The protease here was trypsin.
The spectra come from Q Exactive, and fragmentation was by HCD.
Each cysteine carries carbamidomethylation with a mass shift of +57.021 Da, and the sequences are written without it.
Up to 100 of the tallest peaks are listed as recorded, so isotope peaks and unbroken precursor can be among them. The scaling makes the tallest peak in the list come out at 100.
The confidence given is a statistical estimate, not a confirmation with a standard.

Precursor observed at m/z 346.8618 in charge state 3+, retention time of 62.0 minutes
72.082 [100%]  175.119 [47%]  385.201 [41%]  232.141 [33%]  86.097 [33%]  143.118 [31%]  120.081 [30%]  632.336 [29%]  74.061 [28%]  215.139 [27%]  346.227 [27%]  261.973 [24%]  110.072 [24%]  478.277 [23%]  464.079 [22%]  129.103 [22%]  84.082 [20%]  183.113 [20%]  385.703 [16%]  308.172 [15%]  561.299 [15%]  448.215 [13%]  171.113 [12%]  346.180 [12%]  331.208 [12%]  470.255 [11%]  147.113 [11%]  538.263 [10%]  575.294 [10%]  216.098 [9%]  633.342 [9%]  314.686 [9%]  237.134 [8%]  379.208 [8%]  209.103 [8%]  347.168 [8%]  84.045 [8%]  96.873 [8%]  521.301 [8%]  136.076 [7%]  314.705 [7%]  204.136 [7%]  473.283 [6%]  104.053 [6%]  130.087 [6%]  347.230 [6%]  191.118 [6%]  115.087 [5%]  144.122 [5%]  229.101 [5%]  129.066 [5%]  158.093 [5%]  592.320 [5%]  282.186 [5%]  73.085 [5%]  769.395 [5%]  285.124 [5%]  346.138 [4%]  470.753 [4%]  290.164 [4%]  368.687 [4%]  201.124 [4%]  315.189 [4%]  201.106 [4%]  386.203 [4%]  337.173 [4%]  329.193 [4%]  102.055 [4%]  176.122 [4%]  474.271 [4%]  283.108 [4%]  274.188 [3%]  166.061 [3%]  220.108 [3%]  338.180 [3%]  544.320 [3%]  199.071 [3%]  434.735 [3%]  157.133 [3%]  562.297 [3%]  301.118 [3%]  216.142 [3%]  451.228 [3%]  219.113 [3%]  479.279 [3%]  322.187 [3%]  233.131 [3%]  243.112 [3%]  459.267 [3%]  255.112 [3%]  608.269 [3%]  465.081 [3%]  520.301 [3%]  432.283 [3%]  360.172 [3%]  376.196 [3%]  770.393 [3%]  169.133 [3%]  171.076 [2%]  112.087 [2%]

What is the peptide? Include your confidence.
VAVHAITDGR (99%)

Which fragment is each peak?
72.082	imm(V)
175.119	y1
385.201	y7++
232.141	y2
86.097	imm(L/I)
143.118	a2
632.336	y6
74.061	imm(T)
215.139	int IT
110.072	imm(H)
478.277	b5
385.703	y7++ isotope
308.172	int AVH
561.299	y5
448.215	y4
171.113	b2
470.255	y9++
216.098	y4-NH3++
633.342	y6 isotope
237.134	int VH
379.208	int AVHA
209.103	int HA
144.122	a2 isotope
158.093	y1-NH3
73.085	imm(V) isotope
769.395	y7
470.753	y9++ isotope
386.203	y7++ 2nd isotope
176.122	y1 isotope
434.735	y8++
562.297	y5 isotope
216.142	int IT isotope
479.279	b5 isotope
322.187	int HAI
376.196	y7-H2O++
770.393	y7 isotope
112.087	imm(R-NH3)

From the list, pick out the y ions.
y1, y2, y4, y5, y6, y7, y8 and y9.

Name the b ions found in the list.
b2 and b5.